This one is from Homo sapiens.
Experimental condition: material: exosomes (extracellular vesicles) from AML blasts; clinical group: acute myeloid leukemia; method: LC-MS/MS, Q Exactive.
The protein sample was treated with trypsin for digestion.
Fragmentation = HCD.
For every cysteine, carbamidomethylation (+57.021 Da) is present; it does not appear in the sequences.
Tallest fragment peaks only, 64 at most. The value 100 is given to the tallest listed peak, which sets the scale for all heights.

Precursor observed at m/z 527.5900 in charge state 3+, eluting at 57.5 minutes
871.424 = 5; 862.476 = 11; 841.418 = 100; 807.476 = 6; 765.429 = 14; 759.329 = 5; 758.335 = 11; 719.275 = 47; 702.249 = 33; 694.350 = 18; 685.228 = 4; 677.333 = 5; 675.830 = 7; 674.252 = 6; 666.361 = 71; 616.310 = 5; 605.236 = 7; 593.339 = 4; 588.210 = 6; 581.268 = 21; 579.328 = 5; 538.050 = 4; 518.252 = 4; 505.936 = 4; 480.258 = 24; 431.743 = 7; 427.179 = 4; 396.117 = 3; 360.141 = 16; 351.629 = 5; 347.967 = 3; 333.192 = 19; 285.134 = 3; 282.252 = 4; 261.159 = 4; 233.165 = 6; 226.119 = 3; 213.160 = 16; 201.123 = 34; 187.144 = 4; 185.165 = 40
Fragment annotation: y2 +WK (333.192) | y3 +F (480.258) | y4 +V (579.328) | y5 +S (666.361) | y6 +V (765.429) | y7 +P (862.476) | y7++ (431.743) | b5 (605.236) | b6 +N (719.275) | b6++ (360.141) | b2-H2O (226.119) | b5-NH3 (588.210) | b6-NH3 (702.249) | b6-NH3++ (351.629)
Best candidate: KDCSNNPVSVFWK (99%)
Formula: C70H105N19O21S; Explained intensity: 45%; Residues whose order the peaks leave open: K1-N5, W12-K13